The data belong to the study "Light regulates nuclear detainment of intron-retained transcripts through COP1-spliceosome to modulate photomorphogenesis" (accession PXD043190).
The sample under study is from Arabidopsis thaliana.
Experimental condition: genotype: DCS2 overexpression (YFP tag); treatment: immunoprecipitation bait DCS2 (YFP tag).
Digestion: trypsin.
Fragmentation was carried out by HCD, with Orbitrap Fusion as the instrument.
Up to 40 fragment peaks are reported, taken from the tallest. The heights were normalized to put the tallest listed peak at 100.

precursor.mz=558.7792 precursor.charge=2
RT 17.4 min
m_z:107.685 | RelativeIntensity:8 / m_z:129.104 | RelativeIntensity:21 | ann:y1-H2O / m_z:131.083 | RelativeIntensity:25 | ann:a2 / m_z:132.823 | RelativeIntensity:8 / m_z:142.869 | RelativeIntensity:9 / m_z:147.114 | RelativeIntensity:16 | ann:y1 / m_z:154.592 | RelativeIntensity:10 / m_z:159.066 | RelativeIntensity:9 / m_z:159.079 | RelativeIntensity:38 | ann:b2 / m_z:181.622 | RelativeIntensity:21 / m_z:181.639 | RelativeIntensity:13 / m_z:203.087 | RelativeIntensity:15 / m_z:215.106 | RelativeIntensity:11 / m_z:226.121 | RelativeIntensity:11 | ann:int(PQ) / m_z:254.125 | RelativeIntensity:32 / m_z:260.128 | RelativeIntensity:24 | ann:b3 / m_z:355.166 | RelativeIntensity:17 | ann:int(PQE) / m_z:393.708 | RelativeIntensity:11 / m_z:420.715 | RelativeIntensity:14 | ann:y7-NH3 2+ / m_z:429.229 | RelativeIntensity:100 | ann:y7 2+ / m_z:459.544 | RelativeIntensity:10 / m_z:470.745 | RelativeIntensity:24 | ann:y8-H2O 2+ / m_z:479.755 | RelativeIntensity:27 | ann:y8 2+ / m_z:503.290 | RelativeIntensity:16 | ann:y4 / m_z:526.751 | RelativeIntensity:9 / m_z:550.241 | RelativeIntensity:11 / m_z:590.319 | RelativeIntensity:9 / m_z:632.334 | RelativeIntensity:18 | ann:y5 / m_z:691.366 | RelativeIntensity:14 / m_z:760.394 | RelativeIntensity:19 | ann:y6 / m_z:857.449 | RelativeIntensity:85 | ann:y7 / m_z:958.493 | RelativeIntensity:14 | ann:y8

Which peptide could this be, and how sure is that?
SATPQEVEQK
P(correct): 99%

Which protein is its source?
Transmembrane 9 superfamily member 8 (TMN8, F4KIB2), residues 242 to 251 (not unique: other genes encoding it, 2).